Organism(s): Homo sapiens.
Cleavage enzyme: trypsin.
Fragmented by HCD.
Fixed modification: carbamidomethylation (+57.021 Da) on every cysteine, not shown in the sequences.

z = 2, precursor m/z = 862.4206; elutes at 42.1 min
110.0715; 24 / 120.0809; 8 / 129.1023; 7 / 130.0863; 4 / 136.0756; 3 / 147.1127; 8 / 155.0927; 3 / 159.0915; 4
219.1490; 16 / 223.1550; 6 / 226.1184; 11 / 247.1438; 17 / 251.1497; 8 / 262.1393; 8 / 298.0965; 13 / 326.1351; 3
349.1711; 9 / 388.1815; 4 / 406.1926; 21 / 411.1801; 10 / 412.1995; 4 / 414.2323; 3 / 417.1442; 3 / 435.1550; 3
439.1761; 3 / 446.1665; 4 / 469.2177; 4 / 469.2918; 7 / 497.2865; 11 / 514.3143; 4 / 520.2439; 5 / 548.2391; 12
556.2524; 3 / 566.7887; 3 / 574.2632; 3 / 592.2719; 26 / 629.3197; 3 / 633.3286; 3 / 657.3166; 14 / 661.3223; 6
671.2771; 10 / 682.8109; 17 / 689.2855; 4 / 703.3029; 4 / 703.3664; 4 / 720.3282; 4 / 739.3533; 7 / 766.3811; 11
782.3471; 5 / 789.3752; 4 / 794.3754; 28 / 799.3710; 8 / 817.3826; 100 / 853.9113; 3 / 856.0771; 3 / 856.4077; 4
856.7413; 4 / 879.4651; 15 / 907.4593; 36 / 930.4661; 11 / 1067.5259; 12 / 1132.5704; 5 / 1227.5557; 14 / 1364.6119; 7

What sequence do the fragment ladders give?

Neutral precursor mass: 1722.827 Da, from m/z 862.4206 at charge 2+.

Beginning at water plus a proton (19.018), read the y ions from the C-terminus:
y1 147.1127: +128.0949 = K
y2 262.1393: +115.0266 = D
y3 349.1711: +87.0318 = S
y4 406.1926: +57.0215 = G
y5 592.2719: +186.0793 = W
y6 720.3282: +128.0563 = Q
y7 817.3826: +97.0544 = P
y8 930.4661: +113.0835 = L/I
y9 1067.5259: +137.0598 = H
y10 1227.5557: +160.0298 = C(+57.02)
y11 1364.6119: +137.0562 = H
From the last y ion to the whole peptide (MH+): 359.22 = a stretch of undetermined residues

Start at 1.007 (a proton) and follow the b series from the N-terminus:
b2 247.1438: +246.1365 = a gap that may be F + V (this step gives no order)
b4 497.2865: +250.1427 = a gap that may be H + L/I (this step gives no order)
b5 657.3166: +160.0301 = C(+57.02)
b6 794.3754: +137.0588 = H
b7 907.4593: +113.0839 = L/I
b9 1132.5704: +225.1111 = a gap that may be P + Q (this step gives no order)

From b 247.1438, y 1364.6119 and the neutral mass: 113.09 = L/I

Combined: [246.1365 Da]LHCHLPQWGSDK. These steps give only the mass of each gap. L stands for leucine or isoleucine, which have the same mass.

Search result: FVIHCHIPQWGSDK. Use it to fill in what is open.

FV accounts for the 246.1365 gap (calc. 246.137).
Peptide mass: 1722.830 Da (calculated).

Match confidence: near certain
Matched peaks:
110.0715,imm(H)
120.0809,imm(F)
129.1023,y1-18
130.0863,y1-17
147.1127,y1
159.0915,imm(W)
219.1490,a2
223.1550,internal IH-28
226.1184,internal PQ
247.1438,b2
251.1497,internal IH
262.1393,y2
298.0965,internal HC
349.1711,y3
388.1815,y4-18
406.1926,y4
411.1801,internal IHC
412.1995,internal PQW
435.1550,internal HCH
446.1665,internal WGSD
469.2177,internal PQWG
469.2918,a4
497.2865,b4
548.2391,internal IHCH
556.2524,internal PQWGS
566.7887,b9^2
574.2632,y5-18
592.2719,y5
629.3197,a5
657.3166,b5
671.2771,internal PQWGSD
682.8109,y11^2
703.3029,y6-17
720.3282,y6
739.3533,y12^2
766.3811,a6
789.3752,b13^2
794.3754,b6
799.3710,y7-18
817.3826,y7
853.9113,parent-17^2
879.4651,a7
907.4593,b7
930.4661,y8
1067.5259,y9
1132.5704,b9
1227.5557,y10
1364.6119,y11